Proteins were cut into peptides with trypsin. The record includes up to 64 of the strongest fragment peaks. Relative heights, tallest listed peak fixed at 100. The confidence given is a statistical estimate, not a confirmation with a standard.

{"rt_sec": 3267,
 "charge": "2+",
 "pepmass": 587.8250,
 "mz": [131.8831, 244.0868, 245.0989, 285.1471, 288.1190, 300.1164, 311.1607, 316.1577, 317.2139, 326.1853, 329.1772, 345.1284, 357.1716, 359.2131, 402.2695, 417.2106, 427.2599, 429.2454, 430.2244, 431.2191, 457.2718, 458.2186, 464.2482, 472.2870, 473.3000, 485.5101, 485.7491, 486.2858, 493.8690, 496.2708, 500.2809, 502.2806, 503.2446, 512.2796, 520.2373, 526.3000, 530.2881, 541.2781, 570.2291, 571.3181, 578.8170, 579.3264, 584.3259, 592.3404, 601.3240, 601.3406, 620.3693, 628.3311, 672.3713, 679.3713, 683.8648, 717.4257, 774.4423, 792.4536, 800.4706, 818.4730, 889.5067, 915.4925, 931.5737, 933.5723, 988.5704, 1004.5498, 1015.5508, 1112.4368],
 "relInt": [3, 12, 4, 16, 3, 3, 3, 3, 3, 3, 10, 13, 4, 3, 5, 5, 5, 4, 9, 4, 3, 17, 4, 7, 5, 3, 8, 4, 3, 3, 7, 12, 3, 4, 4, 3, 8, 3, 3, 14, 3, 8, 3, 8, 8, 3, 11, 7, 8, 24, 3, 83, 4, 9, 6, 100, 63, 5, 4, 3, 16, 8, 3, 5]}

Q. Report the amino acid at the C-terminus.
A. K (lysine).

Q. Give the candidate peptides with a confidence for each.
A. DAGITPFALAAK (prob. 99%)

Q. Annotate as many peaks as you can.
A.
- b3, 244.0868
- a4, 329.1772
- b4, 357.1716
- y7^2, 359.2131
- y4, 402.2695
- TPFA internal, 417.2106
- PFAL internal, 429.2454
- a5, 430.2244
- y9-H2O^2, 457.2718
- b5, 458.2186
- y5, 473.3000
- y10-NH3^2, 486.2858
- PFALA internal, 500.2809
- PFALAA internal, 571.3181
- p-H2O^2, 578.8170
- y6, 620.3693
- y7, 717.4257
- y8-H2O, 800.4706
- y8, 818.4730
- y10, 988.5704

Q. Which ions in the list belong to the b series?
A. b3, b4 and b5.